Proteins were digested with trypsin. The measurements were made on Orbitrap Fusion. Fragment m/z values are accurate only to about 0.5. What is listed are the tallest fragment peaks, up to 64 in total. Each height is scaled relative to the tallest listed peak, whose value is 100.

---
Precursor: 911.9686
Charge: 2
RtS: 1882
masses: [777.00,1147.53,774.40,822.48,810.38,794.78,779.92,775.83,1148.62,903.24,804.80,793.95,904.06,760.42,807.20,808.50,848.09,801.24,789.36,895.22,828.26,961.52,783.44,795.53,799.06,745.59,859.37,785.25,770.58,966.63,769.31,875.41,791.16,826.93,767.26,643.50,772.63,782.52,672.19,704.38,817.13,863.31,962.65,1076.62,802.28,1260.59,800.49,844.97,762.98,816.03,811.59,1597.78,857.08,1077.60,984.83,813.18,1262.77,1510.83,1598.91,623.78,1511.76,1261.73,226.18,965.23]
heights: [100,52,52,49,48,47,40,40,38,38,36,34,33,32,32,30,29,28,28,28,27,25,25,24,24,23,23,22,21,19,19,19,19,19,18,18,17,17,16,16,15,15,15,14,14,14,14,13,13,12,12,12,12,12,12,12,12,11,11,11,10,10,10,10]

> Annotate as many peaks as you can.
y9 (961.52), y10 +D (1076.62), y11 +A (1147.53), y12 +I (1260.59), y14 +SY (1510.83), y15 +S (1597.78), y16²⁺ +P (848.09), b2 +KP (226.18), b15²⁺ (775.83), precursor-H2O²⁺ (903.24), y9 M+1 (962.65), y10 M+1 (1077.60), y11 M+1 (1148.62), y12 M+1 (1261.73), y14 M+1 (1511.76), y15 M+1 (1598.91)

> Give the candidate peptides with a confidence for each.
- KPSSYIADTTTANAQVR [0.99]

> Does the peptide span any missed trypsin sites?
No missed sites.

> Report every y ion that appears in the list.
y9, y10, y11, y12, y14, y15 and y16.